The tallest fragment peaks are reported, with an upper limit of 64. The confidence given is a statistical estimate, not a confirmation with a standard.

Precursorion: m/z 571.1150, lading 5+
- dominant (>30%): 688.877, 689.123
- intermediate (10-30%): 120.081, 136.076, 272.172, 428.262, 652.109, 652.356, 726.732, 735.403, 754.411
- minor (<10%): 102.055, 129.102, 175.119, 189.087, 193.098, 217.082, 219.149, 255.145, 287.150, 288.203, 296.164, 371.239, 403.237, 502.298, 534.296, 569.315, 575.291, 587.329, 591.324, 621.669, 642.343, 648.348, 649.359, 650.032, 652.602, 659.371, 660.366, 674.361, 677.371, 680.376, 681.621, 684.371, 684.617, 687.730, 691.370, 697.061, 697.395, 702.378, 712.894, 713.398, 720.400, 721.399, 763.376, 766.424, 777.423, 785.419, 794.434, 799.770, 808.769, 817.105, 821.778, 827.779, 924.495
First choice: VFRPSSPVRGAELFRYLLDGYGVPR
ID confidence: firm
Intensity explained: 37% | Bond coverage: 13 of 24 | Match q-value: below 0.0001 | Observed mass: 2850.539 Da | Residues the ladder does not order: V1-R3, P4-S5, P7-E12, L13-Y16
Labelled peaks:
102.055,immonium E
120.081,immonium F
136.076,immonium Y
175.119,y1
219.149,a2
255.145,y2-NH3
272.172,y2
296.164,y5 2+
371.239,y3
428.262,y4
569.315,b5-H2O
587.329,b5
591.324,y5
621.669,b16 3+
642.343,b12 2+
648.348,y6
659.371,b17 3+
674.361,b6
697.061,b18 3+
697.395,b18 3+ isotope
726.732,y19 3+
735.403,b19 3+
754.411,b20 3+
763.376,y7
808.769,b21 3+
817.105,y22 3+
827.779,b22 3+

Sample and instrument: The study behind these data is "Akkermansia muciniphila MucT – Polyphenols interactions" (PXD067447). This one is from Akkermansia muciniphila ATCC BAA-835. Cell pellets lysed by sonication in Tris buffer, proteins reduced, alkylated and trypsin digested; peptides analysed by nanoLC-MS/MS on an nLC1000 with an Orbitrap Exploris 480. The sample: strain: MucT (ATCC BAA-835); material: cells; medium: basal medium; treatment: vehicle control; time: 21 h. Peptides were generated by digestion with trypsin. Tandem mass spectra were obtained on Orbitrap Exploris 480 by means of HCD fragmentation.